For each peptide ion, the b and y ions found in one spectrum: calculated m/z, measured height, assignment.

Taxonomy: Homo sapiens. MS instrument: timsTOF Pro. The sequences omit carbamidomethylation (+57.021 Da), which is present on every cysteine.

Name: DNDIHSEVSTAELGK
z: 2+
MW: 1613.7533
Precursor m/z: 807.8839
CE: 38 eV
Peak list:
317.2183 100 y3+
345.1041 62 b3+
618.3457 75 y6+
682.2791 64 b6+
804.4462 55 y8+
811.3217 39 b7+
997.4221 78 b9+
1020.5208 56 y10+
1298.5496 55 b12+

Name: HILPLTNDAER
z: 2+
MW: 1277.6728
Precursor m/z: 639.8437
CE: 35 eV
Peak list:
251.1503 87 b2+
364.2343 45 b3+
375.1987 29 y3+
490.2256 90 y4+
705.3162 54 y6+
818.4003 31 y7+
915.4531 100 y8+
1028.5371 61 y9+
1141.6212 34 y10+

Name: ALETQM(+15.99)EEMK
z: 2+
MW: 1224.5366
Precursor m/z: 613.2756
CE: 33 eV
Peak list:
278.1533 28 y2+
314.1711 24 b3+
407.1959 14 y3+
415.2187 36 b4+
536.2385 56 y4+
683.2739 35 y5+
811.3325 24 y6+
819.3553 21 b7+
912.3801 100 y7+
948.3979 4 b8+
1041.4227 72 y8+

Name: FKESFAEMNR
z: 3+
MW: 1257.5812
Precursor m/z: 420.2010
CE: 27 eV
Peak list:
276.1707 34 b2+
420.2003 100 b7++
420.2024 35 y3+
492.2453 28 b4+
549.2449 53 y4+
620.2820 32 y5+
639.3137 37 b5+
854.3825 27 y7+

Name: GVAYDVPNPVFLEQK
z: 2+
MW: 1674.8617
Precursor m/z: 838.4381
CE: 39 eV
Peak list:
275.1714 41 y2+
404.2140 21 y3+
506.2245 100 b5+
517.2980 9 y4+
605.2930 27 b6+
664.3665 55 y5+
702.3457 7 b7+
860.4876 30 y7+
974.5306 6 y8+
1071.5834 65 y9+
1170.6517 29 y10+
1285.6787 22 y11+

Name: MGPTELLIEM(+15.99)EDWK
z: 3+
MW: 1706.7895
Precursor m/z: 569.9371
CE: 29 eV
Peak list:
333.1921 66 y2+
516.2123 79 b5+
577.2617 100 y4+
742.3804 90 b7+
853.3397 32 y6+
966.4237 54 y7+
984.5070 22 b9+

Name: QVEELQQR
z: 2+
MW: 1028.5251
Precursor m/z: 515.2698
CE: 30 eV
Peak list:
303.1775 20 y2+
357.1768 35 b3+
431.2361 37 y3+
486.2195 44 b4+
544.3202 38 y4+
599.3035 29 b5+
673.3628 41 y5+
727.3621 26 b6+
802.4053 100 y6+
855.4207 27 b7+
901.4738 28 y7+

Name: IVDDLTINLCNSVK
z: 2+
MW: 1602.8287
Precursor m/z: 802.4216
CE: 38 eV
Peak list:
447.2562 75 y4+
556.2977 51 b5+
607.2868 51 y5+
657.3454 39 b6+
720.3709 70 y6+
770.4294 67 b7+
834.4138 81 y7+
884.4724 48 b8+
947.4979 100 y8+
1048.5455 28 y9+
1161.6296 70 y10+
1391.6835 35 y12+